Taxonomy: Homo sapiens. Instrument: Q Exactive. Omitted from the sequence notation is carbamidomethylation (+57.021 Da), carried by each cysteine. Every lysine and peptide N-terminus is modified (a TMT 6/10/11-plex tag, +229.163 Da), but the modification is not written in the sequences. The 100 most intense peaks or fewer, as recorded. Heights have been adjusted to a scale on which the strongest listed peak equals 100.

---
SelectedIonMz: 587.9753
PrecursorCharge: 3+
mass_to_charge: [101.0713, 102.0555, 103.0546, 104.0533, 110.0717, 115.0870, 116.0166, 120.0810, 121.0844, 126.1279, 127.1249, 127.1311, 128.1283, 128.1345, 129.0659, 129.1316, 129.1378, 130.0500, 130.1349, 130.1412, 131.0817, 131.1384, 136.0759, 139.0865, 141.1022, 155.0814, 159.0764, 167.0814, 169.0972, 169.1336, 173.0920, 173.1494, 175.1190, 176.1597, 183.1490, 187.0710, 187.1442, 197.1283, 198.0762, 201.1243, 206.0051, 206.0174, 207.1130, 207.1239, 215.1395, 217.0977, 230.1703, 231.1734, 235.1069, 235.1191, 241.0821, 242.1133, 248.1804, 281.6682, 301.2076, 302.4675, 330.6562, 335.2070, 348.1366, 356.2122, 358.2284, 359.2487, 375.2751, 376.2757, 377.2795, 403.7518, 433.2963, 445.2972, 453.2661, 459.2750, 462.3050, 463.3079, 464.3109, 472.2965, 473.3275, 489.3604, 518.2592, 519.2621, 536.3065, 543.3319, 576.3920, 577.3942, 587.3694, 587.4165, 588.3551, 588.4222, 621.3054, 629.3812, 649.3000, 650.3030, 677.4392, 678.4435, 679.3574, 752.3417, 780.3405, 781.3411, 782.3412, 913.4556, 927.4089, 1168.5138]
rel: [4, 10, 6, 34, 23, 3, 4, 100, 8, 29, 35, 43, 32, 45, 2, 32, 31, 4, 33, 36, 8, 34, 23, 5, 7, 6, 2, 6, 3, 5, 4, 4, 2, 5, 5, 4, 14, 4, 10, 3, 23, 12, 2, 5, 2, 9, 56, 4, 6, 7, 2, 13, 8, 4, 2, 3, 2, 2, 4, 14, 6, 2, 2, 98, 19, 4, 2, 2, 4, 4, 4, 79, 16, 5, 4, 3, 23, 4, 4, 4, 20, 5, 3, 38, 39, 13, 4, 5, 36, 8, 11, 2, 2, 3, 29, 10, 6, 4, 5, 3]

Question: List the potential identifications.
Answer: QCMMFSATLSK
ID confidence: 99%
Other candidates: nothing close

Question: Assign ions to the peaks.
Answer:
m/z 376.28: y1
m/z 463.31: y2
m/z 576.39: y3
m/z 677.44: y4
m/z 358.23: b1
m/z 518.26: b2
m/z 649.30: b3
m/z 780.34: b4
m/z 927.41: b5
m/z 359.25: y1-NH3
m/z 445.30: y2-H2O
m/z 1168.51: b8-H2O
m/z 621.31: a3
m/z 752.34: a4
m/z 131.08: internal-SA-CO
m/z 155.08: internal-AT-H2O
m/z 159.08: internal-SA
m/z 173.09: internal-AT
m/z 187.14: internal-TL-CO
m/z 197.13: internal-TL-H2O
m/z 201.12: internal-LS
m/z 207.11: internal-FS-CO
m/z 215.14: internal-TL
m/z 217.10: internal-FS-H2O
m/z 235.11: internal-FS
m/z 101.07: Imm-Q
m/z 104.05: Imm-M
m/z 120.08: Imm-F
m/z 230.17: intact tag
m/z 126.13: reporter ion
m/z 127.12: reporter ion
m/z 127.13: reporter ion
m/z 128.13: reporter ion
m/z 128.13: reporter ion
m/z 129.13: reporter ion
m/z 129.14: reporter ion
m/z 130.13: reporter ion
m/z 130.14: reporter ion
m/z 131.14: reporter ion
m/z 121.08: Imm-F iso1
m/z 231.17: intact tag iso1
m/z 377.28: y1 iso1
m/z 464.31: y2 iso1
m/z 519.26: b2 iso1
m/z 577.39: y3 iso1
m/z 650.30: b3 iso1
m/z 678.44: y4 iso1
m/z 781.34: b4 iso1
m/z 782.34: b4 iso2

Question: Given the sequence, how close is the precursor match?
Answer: Error +0.7 ppm vs. calculated m/z 587.9749.